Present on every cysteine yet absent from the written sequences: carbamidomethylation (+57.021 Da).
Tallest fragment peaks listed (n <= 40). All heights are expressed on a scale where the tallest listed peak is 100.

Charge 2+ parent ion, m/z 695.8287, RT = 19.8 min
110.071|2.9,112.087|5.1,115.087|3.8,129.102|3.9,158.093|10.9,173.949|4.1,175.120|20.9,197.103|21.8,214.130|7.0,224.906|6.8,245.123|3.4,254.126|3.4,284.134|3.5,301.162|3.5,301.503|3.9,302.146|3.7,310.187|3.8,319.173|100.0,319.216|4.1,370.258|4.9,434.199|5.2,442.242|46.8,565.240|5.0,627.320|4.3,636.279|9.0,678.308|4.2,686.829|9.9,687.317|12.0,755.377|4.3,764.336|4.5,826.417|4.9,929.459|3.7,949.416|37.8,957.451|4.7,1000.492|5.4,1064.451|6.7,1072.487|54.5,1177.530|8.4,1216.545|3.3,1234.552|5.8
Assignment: GRLDGQQAMDGSR
Certainty: confident, 99%
Modified residues: none
Molecular formula: C53H91N21O21S
Monoisotopic mass: 1389.6419 Da
Mass error: +0.7 ppm
Intensity explained: 88%
Observed mass: 1389.643 Da
Stretches of unproven order: G1-R2, G5-Q6, G11-S12
Interpreted peaks:
110.071|2.9 [?],112.087|5.1 [imm(R-NH3)],115.087|3.8 [?],129.102|3.9 [?],158.093|10.9 [y1-NH3],173.949|4.1 [?],175.120|20.9 [y1],197.103|21.8 [b2-NH3],214.130|7.0 [b2],224.906|6.8 [?],245.123|3.4 [y2-NH3],254.126|3.4 [?],284.134|3.5 [?],301.162|3.5 [y3-H2O],301.503|3.9 [?],302.146|3.7 [y3-NH3],310.187|3.8 [b3-NH3],319.173|100.0 [y3],319.216|4.1 [?],370.258|4.9 [?],434.199|5.2 [y4],442.242|46.8 [b4],565.240|5.0 [y5],627.320|4.3 [b6],636.279|9.0 [y6],678.308|4.2 [?],686.829|9.9 [prec-H2O++],687.317|12.0 [prec-NH3++],755.377|4.3 [b7],764.336|4.5 [y7],826.417|4.9 [b8],929.459|3.7 [a9],949.416|37.8 [y9],957.451|4.7 [b9],1000.492|5.4 [?],1064.451|6.7 [y10],1072.487|54.5 [b10],1177.530|8.4 [y11],1216.545|3.3 [b12],1234.552|5.8 [?]

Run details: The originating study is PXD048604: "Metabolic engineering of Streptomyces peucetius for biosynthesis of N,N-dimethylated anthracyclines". Species sampled: Streptomyces peucetius subsp. caesius. The peptides come from proteins digested with trypsin. The instrument in this experiment was Q Exactive HF; ions were fragmented by HCD.